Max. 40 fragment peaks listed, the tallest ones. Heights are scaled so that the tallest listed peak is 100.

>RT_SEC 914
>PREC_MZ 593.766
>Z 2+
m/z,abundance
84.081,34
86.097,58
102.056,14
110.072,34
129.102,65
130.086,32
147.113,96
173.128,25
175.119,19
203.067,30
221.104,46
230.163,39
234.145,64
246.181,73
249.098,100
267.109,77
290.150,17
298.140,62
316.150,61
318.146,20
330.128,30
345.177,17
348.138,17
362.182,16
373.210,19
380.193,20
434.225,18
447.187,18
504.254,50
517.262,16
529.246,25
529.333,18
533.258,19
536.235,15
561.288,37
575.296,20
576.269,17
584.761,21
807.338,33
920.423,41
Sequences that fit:
#1 EHLDEEAESK (firm, 99%)
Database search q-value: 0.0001; Protein match: Myosin-3 (myo-3, P12844); Organism: Caenorhabditis elegans; Precursor neutral mass: 1185.517 Da
Marked peaks:
mz,ion
147.113,y1 +K
234.145,y2 +S
434.225,y4 +AE
807.338,y7 +DEE
920.423,y8 +L
529.246,y9++ +H
267.109,b2 +EH
380.193,b3 +L
129.102,y1-H2O
130.086,y1-NH3
345.177,y3-H2O
249.098,b2-H2O
362.182,b3-H2O
102.056,a1
584.761,precursor-H2O++
330.128,internal EEA
84.081,imm(K-NH3)
86.097,imm(L/I)
110.072,imm(H)

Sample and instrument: Organisms in this study: Caenorhabditis elegans and Homo sapiens. The digesting enzyme was trypsin. MS instrument: Q Exactive HF | fragmentation: HCD.